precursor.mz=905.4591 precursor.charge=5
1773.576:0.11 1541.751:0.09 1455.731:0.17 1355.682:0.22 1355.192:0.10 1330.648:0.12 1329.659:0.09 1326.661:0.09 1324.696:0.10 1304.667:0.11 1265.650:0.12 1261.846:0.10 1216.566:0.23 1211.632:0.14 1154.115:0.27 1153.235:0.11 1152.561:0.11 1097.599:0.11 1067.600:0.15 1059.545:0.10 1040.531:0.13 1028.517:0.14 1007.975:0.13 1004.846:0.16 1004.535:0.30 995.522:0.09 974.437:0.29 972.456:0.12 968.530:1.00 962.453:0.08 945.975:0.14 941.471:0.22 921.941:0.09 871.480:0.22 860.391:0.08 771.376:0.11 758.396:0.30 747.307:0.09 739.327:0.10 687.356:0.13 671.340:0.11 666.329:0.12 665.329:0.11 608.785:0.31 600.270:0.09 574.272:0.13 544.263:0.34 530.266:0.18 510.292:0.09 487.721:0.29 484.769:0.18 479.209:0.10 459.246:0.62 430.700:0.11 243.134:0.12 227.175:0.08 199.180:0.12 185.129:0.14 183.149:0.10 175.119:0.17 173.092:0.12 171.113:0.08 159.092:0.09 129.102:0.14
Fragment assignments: imm. W 159.092; int. AT 173.092; y(1) 175.119; b(2) 185.129; int. LL-CO 199.180; int. LL 227.175; int. LE 243.134; b(7)^2 430.700; y(3) 459.246; b(8)-NH3^2 479.209; y(8)^2 484.769; b(8)^2 487.721; int. PLAID 510.292; b(9)^2 544.263; y(4) 574.272; b(10)-NH3^2 600.270; b(10)^2 608.785; b(11)^2 665.329; y(5) 687.356; y(6) 758.396; b(7) 860.391; y(7) 871.480; y(8) 968.530; b(8) 974.437; y(18)-H2O^2 995.522; y(18)^2 1004.535; y(9) 1067.600; b(10)-CH4SO 1152.561; y(21)^2 1154.115; y(22)^2 1211.632; b(10) 1216.566; b(11)-CH4SO 1265.650; y(23)^2 1304.667; y(12) 1324.696; b(11) 1329.659; y(24)^2 1355.192; b(37)^3 1355.682
Possible peptides:
  IADRM[Oxidation]EQNLELLATAETWDNGKPIRETSAADVPLAIDHFR (prob. 0.99)
Mods: oxidation on M5 | Monoisotopic mass: 4522.2551 Da | Share of listed intensity explained: 69% | Bond coverage: 20 of 39 | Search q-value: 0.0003 | Protein match: Aldehyde dehydrogenase B (aldB, P37685) | Position in protein: 93-132 | Species: Escherichia coli | Residues whose order the peaks leave open: I1-A2, D3-Q7, L12-E16, N20-K22, P23-S28, A29-D31, H38-F39

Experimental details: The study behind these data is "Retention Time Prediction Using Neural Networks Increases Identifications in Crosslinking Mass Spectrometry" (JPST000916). The analysed material came from Escherichia coli. Sample details: material: Fanconi anaemia monoubiquitin ligase complex; extract: SCX fractionation; fraction: SCX 25 to 28. enzyme=trypsin. The mass spectrometer was Q Exactive.